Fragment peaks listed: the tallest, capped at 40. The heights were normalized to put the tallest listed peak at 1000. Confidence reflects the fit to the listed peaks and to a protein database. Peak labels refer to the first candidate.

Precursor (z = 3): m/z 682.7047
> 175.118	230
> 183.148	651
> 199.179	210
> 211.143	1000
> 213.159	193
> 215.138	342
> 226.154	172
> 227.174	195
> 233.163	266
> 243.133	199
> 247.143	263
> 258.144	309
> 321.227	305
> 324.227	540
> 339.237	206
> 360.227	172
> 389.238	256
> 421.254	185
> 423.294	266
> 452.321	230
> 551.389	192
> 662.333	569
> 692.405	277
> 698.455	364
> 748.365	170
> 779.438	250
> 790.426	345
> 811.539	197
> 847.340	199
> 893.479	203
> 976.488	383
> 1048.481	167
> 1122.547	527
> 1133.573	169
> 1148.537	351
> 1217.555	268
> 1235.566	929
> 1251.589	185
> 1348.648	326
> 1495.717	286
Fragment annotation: 389.238 -> y3 +LEK, 662.333 -> y6 +GTD, 790.426 -> y7 +K, 976.488 -> y9 +GE, 1148.537 -> y11 +GD, 1235.566 -> y12 +S, 1348.648 -> y13 +I, 1495.717 -> y14 +F, 748.365 -> y14(2+), 226.154 -> b2 +KP, 339.237 -> b3 +L, 452.321 -> b4 +I, 551.389 -> b5 +V, 698.455 -> b6 +F, 811.539 -> b7 +I, 258.144 -> y2-H2O, 1217.555 -> y12-H2O, 321.227 -> b3-H2O, 183.148 -> int(PL-CO), 199.179 -> int(LI-CO), 211.143 -> int(PL), 213.159 -> int(IV), 215.138 -> int(LE-CO), 227.174 -> int(LI), 243.133 -> int(LE), 247.143 -> int(VF), 324.227 -> int(PLI), 360.227 -> int(IVF), 423.294 -> int(PLIV)
ID: KPLIVFISGDGEKGTDLEK (99%)
Chemical formula: C92H152N22O30
Mass error: -6.0 ppm
Explained intensity: 79%
Bond coverage: 11 of 18
Precursor neutral mass: 2045.092 Da
Order not shown by the fragments: K1-P2, G9-D10, G11-E12, G14-D16, L17-K19

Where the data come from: Species sampled: Flavobacterium johnsoniae UW101. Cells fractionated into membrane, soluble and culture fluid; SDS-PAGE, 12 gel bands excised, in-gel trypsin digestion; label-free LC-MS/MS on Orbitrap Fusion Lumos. The sample: strain: UW101; material: soluble fraction; extract: SDS-PAGE gel bands, trypsin digest. Protein digestion was performed with trypsin. The mass spectrometer used for acquisition was Orbitrap Fusion Lumos.